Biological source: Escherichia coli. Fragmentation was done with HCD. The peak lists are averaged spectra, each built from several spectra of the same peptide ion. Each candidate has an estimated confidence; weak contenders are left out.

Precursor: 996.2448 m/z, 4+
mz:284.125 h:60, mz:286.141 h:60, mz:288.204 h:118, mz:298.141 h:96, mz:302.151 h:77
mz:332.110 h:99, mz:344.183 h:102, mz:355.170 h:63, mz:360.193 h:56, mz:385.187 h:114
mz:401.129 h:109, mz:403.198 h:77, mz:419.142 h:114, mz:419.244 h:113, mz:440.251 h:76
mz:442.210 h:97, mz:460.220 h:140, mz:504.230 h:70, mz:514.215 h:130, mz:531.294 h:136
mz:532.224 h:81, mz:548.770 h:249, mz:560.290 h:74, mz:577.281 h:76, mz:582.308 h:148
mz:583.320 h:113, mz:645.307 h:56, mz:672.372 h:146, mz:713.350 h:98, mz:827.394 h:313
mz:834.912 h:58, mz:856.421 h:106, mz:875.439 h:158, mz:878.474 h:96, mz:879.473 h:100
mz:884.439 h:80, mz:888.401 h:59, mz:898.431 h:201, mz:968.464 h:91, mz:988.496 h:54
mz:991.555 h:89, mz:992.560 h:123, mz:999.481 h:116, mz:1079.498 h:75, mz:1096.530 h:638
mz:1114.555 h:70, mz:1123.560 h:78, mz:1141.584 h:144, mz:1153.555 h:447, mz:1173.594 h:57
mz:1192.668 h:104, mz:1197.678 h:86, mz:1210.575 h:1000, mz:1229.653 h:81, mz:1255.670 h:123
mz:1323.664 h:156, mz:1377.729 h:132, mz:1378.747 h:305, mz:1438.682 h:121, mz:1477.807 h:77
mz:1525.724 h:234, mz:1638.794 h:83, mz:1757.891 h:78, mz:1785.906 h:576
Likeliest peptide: SEDSIINEIEAIRDTVPGFTGVISDLGGPTANMYMLR, 99%
Formula: C172H277N45O59S2
Calculated monoisotopic mass: 3980.9500 Da
Bonds covered: 20 of 36
Protein's organism: Escherichia coli
Fragment ions: 286.141 (int. DLG), 288.204 (y2+), 302.151 (int. PGF), 332.110 (b3+), 401.129 (b4-H2O+), 403.198 (int. PGFT), 419.142 (b4+), 419.244 (y3+), 460.220 (int. PGFTG), 504.230 (a5+), 514.215 (b5-H2O+), 532.224 (b5+), 548.770 (y9++), 577.281 (y10++), 582.308 (y4+), 583.320 (y4+ isotope), 645.307 (b6+), 713.350 (y5+), 827.394 (y6+), 834.912 (b15-H2O++), 884.439 (b16-H2O++), 888.401 (b8+), 898.431 (y7+), 999.481 (y8+), 1079.498 (y9-NH3+), 1096.530 (y9+), 1114.555 (b21-NH3++), 1153.555 (y10+), 1210.575 (y11+), 1323.664 (y12+), 1438.682 (y13+), 1525.724 (y14+), 1638.794 (y15+), 1757.891 (a16+), 1785.906 (b16+)